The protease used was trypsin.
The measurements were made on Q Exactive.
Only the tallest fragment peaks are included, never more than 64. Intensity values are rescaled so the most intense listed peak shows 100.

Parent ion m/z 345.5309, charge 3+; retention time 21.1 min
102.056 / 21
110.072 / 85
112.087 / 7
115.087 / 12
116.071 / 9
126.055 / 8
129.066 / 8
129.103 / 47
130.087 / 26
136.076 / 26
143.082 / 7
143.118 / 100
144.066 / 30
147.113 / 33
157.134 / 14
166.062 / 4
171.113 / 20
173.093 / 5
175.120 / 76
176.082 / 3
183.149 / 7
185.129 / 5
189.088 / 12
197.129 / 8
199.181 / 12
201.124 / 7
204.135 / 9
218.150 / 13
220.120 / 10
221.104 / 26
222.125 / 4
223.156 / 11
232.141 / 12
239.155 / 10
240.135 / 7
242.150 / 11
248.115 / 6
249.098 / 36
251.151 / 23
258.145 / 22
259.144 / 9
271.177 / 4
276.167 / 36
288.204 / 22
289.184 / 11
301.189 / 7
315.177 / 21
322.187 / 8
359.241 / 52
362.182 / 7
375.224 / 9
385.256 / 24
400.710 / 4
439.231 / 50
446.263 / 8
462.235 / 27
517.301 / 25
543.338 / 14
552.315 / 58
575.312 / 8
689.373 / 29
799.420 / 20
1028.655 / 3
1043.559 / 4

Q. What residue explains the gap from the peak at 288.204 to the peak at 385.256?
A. The difference is 97.052, which corresponds to proline (P), residue mass 97.053.

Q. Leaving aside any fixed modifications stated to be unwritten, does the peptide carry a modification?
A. No, none to report.

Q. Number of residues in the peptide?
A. 9 residues.

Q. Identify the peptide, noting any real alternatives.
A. LHAQAEPLR [very likely]

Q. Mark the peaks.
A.
imm H	110.072
y1	175.120
y3	385.256
b2	251.151
y2	288.204
imm E	102.056
a2	223.156
b3	322.187
imm R-NH3	112.087
y2-NH3	271.177